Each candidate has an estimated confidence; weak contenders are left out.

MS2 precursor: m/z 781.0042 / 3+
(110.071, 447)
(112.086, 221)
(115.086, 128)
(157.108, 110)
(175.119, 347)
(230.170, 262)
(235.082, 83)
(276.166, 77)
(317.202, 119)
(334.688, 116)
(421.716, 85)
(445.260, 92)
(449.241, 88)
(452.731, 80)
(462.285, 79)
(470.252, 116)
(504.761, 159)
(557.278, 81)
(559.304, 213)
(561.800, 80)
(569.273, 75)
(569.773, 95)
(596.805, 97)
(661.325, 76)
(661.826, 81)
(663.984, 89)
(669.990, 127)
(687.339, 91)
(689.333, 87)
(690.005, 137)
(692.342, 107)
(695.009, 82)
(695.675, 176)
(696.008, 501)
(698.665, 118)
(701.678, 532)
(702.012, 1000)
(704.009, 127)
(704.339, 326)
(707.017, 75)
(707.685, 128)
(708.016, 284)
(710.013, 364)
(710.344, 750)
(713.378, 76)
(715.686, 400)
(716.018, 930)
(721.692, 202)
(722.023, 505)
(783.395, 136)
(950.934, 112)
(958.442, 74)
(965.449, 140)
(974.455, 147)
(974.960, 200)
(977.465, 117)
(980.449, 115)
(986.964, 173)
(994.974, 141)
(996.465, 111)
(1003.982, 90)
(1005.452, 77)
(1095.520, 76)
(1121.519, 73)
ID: [TMT6plex]-SQNHSRS[Phospho]PS[Phospho]EERGHSTR [more likely than not]; [TMT6plex]-SQNHSRS[Phospho]PSEERGHS[Phospho]TR [less likely]
From protein: Nuclear speckle splicing regulatory protein 1 (NSRP1, Q9H0G5)
Residues: 285-301
Fragment annotation for the first candidate:
175.12  y1
276.17  y2
557.28  y5
713.38  y6
421.72  y7++
317.20  b1
445.26  b2
559.30  b3
783.40  b5
470.25  b6++
157.11  y1-H2O
569.27  y10-H3PO4++
504.76  b7-H3PO4++
110.07  imm. H
112.09  imm. R-NH3
230.17  cleaved tag
569.77  y10-H3PO4++ M+1

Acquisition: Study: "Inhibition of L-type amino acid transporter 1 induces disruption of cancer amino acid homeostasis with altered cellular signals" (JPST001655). Source organism: Homo sapiens. Sample conditions: material: biliary tract cancer cells; strain: KKU-100; time: 15 min; extract: Fe(III)-IMAC phosphopeptide enrichment. enzyme=trypsin. MS/MS acquired on Q Exactive.